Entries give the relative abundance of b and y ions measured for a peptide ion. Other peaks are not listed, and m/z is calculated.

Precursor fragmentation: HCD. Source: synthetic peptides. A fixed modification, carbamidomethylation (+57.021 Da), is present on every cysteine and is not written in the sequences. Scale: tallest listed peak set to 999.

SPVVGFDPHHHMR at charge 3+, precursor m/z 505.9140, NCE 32
175.119	509	y1
185.092	340	b2
284.160	270	b3
290.642	60	y4^2+
306.159	60	y2
359.172	250	y5^2+
383.229	40	b4
407.698	999	y6^2+
440.250	50	b5
443.218	210	y3
465.212	90	y7^2+
538.746	120	y8^2+
567.257	739	y9^2+
580.277	609	y4
616.791	969	y10^2+
666.325	569	y11^2+
702.346	50	b7
714.851	40	y12^2+
717.336	100	y5
814.389	400	y6
929.416	50	y7
1133.506	40	y9

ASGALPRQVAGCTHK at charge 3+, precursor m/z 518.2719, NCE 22
147.113	20	y1
159.076	190	b2
216.098	20	b3
287.135	90	b4
400.219	80	b5
440.754	50	b9^2+
476.272	30	b10^2+
577.298	569	y10^2+
602.271	50	y5
633.840	250	y11^2+
669.359	80	y12^2+
673.309	60	y6
697.870	999	y13^2+
703.852	10	b14^2+
741.386	190	y14^2+

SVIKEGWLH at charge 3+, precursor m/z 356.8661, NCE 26
156.077	979	y1
187.108	340	b2
269.161	260	y2
385.203	819	y6^2+
441.745	739	y7^2+
491.279	90	y8^2+
512.262	260	y4
641.304	999	y5
769.399	529	y6

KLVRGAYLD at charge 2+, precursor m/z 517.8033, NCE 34
134.045	294	y1
242.186	44	b2
247.129	382	y2
313.211	88	b6^2+
394.742	573	b7^2+
410.192	15	y3
451.285	514	b8^2+
497.356	73	b4
554.377	15	b5
625.414	206	b6
694.352	73	y6
788.478	999	b7
793.420	500	y7
901.562	118	b8
906.504	485	y8

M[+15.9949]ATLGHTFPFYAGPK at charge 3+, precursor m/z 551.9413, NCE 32
219.080	150	b2
244.166	110	y2
268.147	80	y5^2+
301.187	150	y3
314.150	50	b6^2+
320.127	10	b3
364.673	50	b7^2+
372.224	130	y4
390.208	250	y7^2+
490.233	20	b5
535.287	190	y5
582.795	80	y10^2+
611.306	70	y11^2+
627.292	20	b6
667.848	50	y12^2+
682.356	170	y6
718.372	150	y13^2+
753.891	60	y14^2+
779.409	999	y7
875.408	10	b8
926.477	260	y8
1027.525	230	y9
1164.584	10	y10
1221.605	50	y11

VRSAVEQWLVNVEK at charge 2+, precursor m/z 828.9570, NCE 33
147.113	500	y1
256.177	90	b2
276.155	549	y2
343.209	70	b3
375.224	360	y3
385.711	60	b7^2+
414.246	50	b4
478.751	519	b8^2+
489.267	689	y4
513.314	180	b5
535.293	569	b9^2+
584.827	170	b10^2+
588.335	330	y5
641.849	130	b11^2+
642.357	440	b6
691.383	220	b12^2+
701.419	120	y6
770.416	619	b7
887.499	110	y7
956.495	999	b8
1015.557	70	y8
1069.579	879	b9
1144.600	110	y9
1168.647	809	b10
1282.690	779	b11
1381.759	320	b12
1401.737	90	y12
1510.801	360	b13

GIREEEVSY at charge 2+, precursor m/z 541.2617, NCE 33
171.113	60	b2
182.081	669	y1
269.113	549	y2
327.214	30	b3
357.674	20	b6^2+
450.725	30	b8^2+
456.257	20	b4
585.299	120	b5
714.342	999	b6
813.410	460	b7
900.442	250	b8

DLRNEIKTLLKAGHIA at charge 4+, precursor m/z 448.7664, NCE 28
203.139	110	y2
229.118	10	b2
234.632	40	y5^2+
298.679	40	y6^2+
314.656	30	b5^2+
340.198	20	y3
351.226	30	y10^3+
385.219	20	b3
388.920	150	y11^3+
397.219	60	y4
435.246	20	b7^2+
462.287	60	y9^2+
465.949	20	b12^3+
468.257	240	y5
485.769	90	b8^2+
499.262	20	b4
521.982	70	y14^3+
526.335	120	y10^2+
530.642	999	b14^3+
542.311	110	b9^2+
559.677	10	y15^3+
568.337	40	b15^3+
596.352	80	y6
598.854	50	b10^2+
628.305	250	b5
662.901	20	b11^2+
709.436	10	y7
741.389	150	b6
869.484	60	b7
923.567	10	y9

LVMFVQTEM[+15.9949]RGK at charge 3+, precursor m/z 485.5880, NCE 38
147.113	999	y1
204.134	81	y2
213.160	756	b2
344.200	27	b3
360.235	162	y3
369.184	54	y6^2+
433.213	243	y7^2+
482.748	270	y8^2+
507.271	297	y4
556.282	270	y9^2+
621.802	135	y10^2+
636.313	243	y5
737.361	972	y6
865.420	783	y7
964.488	405	y8
1111.556	108	y9

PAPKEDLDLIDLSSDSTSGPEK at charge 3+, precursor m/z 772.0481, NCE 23
147.113	20	y1
169.097	80	b2
373.208	40	y3
430.230	80	y4
433.716	60	b8^2+
490.258	340	b9^2+
497.720	20	y10^2+
517.262	70	y5
546.800	180	b10^2+
554.262	50	y11^2+
604.314	999	b11^2+
611.775	30	y12^2+
618.309	50	y6
638.314	20	b6
660.856	240	b12^2+
668.317	40	y13^2+
704.372	160	b13^2+
705.341	130	y7
724.859	20	y14^2+
747.888	20	b14^2+
751.398	50	b7
805.401	80	b15^2+
820.368	210	y8
848.917	30	b16^2+
866.425	110	b8
899.441	30	b17^2+
907.400	440	y9
942.957	20	b18^2+
971.468	20	b19^2+
979.509	290	b9
994.432	709	y10
1073.524	60	y20^2+
1084.516	40	b21^2+
1092.594	100	b10
1107.516	160	y11
1207.620	140	b11
1222.543	400	y12
1320.705	10	b12
1335.627	50	y13

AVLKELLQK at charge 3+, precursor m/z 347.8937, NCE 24
147.113	70	y1
171.113	140	b2
275.171	60	y2
379.742	250	y6^2+
388.255	100	y3
436.284	999	y7^2+
485.818	240	y8^2+
501.340	80	y4
541.334	40	b5
630.382	430	y5
654.419	40	b6
758.477	170	y6
871.561	10	y7

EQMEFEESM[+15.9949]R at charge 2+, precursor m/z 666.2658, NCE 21
175.119	60	y1
258.108	430	b2
322.154	80	y2
389.149	110	b3
409.186	380	y3
472.195	100	y7^2+
518.192	90	b4
537.715	290	y8^2+
538.229	619	y4
601.744	30	y9^2+
667.272	759	y5
794.303	20	b6
814.340	999	y6
923.345	20	b7
943.383	579	y7
1074.423	639	y8

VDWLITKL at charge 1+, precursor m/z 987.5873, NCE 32
215.103	40	b2
260.197	130	y2
361.245	160	y3
401.182	999	b3
474.329	100	y4
514.266	370	b4
587.413	30	y5
627.350	60	b5
728.398	30	b6
773.492	50	y6

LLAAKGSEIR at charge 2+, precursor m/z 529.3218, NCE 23
175.119	90	y1
227.175	340	b2
288.203	589	y2
298.213	280	b3
345.201	40	y6^2+
369.250	220	b4
380.719	100	y7^2+
416.238	999	y8^2+
472.780	350	y9^2+
497.345	110	b5
504.278	50	y4
554.366	30	b6
561.299	669	y5
689.394	260	y6
760.431	190	y7
770.441	320	b8
831.468	410	y8
883.525	20	b9